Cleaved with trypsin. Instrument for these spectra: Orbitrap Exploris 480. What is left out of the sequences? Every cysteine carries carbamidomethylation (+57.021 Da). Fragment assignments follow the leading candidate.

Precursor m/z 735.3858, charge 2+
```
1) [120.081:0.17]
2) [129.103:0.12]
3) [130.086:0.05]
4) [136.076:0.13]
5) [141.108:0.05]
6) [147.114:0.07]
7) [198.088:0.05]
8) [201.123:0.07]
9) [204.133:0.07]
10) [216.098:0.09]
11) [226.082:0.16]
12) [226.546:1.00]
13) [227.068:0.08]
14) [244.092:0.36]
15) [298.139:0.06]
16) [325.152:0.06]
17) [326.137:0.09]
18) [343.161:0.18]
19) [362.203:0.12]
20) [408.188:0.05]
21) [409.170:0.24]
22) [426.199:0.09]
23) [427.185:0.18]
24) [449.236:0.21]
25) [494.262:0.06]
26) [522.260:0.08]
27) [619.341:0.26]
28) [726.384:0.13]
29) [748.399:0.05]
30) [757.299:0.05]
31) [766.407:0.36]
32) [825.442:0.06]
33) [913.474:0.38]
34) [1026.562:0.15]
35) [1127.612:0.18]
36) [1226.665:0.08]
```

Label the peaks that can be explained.
147.11 y1, 204.13 y2, 362.20 y4, 449.24 y5, 619.34 y7, 766.41 y8, 913.47 y9, 1026.56 y10, 1127.61 y11, 1226.67 y12, 244.09 b2, 343.16 b3, 129.10 y1-H2O, 130.09 y1-NH3, 748.40 y8-H2O, 226.08 b2-H2O, 227.07 b2-NH3, 325.15 b3-H2O, 326.14 b3-NH3, 426.20 b4-H2O, 427.19 b4-NH3, 216.10 a2, 726.38 precursor-H2O^2, 201.12 VT internal, 120.08 imm. F

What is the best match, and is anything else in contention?
QDVTLFFGLSGTGK [0.99]